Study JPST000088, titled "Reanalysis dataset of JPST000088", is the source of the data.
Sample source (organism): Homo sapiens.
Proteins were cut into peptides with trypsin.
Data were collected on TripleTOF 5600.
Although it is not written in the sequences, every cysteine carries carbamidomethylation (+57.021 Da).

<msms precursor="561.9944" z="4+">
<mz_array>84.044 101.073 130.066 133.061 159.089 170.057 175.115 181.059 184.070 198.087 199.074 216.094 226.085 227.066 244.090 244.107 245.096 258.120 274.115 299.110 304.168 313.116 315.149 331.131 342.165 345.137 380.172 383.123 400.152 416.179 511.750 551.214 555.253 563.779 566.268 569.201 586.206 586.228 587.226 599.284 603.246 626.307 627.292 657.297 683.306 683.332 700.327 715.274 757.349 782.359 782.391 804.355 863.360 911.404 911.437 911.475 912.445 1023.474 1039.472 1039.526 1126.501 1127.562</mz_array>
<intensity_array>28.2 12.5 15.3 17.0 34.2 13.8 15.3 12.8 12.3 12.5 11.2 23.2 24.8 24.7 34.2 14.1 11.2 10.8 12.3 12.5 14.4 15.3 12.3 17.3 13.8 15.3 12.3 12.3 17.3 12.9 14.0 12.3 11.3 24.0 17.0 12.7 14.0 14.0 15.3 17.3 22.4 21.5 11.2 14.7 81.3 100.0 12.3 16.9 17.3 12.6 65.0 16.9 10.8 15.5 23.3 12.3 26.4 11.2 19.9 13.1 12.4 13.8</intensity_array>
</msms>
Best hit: DQSSWQNSDASQEVGGHQER
Certainty: 99%
Modified residues: none | Chemical formula: C89H133N31O38 | Theoretical neutral mass: 2243.9428 Da | Precursor mass error: +2.5 ppm | Protein match: 182 kDa tankyrase-1-binding protein (TNKS1BP1, Q9C0C2) | Protein positions: 1044-1063 | Organism: Homo sapiens
What each peak is: {"y5": 626.31, "y6": 683.33, "y6++": 342.17, "y7": 782.39, "y8": 911.44, "y9": 1039.47, "y10": 1126.50, "y11++": 599.28, "y13++": 700.33, "y14++": 757.35, "b2": 244.09, "b3": 331.13, "y10-NH3++": 555.25, "b2-H2O": 226.09, "b2-NH3": 227.07, "b3-H2O": 313.12, "b4-H2O": 400.15, "b5-H2O": 586.23, "b6-NH3": 715.27, "a2": 216.09, "WQ internal": 315.15, "GGHQ internal": 380.17, "ASQE internal": 416.18, "imm(E-H2O)": 84.04, "imm(Q)": 101.07, "imm(W)": 159.09, "y8 isotope": 912.45}